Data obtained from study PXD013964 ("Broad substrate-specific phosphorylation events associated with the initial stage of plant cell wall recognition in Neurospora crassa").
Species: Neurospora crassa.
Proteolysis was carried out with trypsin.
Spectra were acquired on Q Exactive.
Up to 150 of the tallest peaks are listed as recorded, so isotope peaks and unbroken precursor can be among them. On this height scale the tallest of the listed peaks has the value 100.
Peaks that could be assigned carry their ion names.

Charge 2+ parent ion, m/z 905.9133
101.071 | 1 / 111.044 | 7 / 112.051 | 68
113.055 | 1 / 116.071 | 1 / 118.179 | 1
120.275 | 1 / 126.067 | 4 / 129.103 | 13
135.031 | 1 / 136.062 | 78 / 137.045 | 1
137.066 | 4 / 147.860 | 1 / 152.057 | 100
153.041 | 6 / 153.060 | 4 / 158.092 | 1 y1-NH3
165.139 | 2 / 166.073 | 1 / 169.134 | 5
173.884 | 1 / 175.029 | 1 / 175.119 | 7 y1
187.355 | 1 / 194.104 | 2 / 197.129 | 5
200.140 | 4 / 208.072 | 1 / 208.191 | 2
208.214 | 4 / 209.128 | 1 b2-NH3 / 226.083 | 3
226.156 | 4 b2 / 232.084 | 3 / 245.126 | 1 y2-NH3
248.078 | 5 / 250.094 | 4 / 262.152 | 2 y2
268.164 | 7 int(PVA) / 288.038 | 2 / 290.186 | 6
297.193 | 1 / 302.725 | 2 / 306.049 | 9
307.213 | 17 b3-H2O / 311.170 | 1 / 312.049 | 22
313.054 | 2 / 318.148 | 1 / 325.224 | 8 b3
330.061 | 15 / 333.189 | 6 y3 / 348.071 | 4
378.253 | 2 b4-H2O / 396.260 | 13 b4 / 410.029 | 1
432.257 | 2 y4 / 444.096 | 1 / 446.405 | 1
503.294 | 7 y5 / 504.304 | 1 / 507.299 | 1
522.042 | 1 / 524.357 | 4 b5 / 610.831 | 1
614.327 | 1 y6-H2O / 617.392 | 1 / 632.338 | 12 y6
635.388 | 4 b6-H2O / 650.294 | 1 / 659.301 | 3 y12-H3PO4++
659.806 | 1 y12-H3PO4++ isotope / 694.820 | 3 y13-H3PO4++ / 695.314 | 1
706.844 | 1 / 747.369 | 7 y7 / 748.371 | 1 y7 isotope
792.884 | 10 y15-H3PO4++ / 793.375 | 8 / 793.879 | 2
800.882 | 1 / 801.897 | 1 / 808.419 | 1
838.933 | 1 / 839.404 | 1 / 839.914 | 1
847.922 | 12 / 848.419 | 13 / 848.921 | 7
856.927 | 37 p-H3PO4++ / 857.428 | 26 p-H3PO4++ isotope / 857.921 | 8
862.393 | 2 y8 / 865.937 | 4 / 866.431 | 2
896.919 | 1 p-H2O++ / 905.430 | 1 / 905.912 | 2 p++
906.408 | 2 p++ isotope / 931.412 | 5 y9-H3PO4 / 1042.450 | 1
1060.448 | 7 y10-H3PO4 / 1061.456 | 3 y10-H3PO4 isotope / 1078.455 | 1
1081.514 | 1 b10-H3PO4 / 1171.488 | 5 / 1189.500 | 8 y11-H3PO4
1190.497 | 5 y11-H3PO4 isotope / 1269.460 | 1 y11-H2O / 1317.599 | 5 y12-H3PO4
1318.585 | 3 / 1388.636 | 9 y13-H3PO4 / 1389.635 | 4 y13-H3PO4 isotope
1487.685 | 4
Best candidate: KPVAKEES[+79.9663]DDEAVASR
Match confidence: 99%
Other candidates: none close
Elemental formula: C71H120N21O32P
Precursor error: -1.4 ppm
Explained intensity: 33%
Backbone bonds with an ion: 12 of 15
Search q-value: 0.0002
Protein match: Casein kinase substrate phosphoprotein PP28 domain-containing protein (NCU06101, Q7S5I6)
Location: 145-160
Species: Neurospora crassa
Measured neutral mass: 1809.812 Da
Stretches of unproven order: K1-P2, E6-S8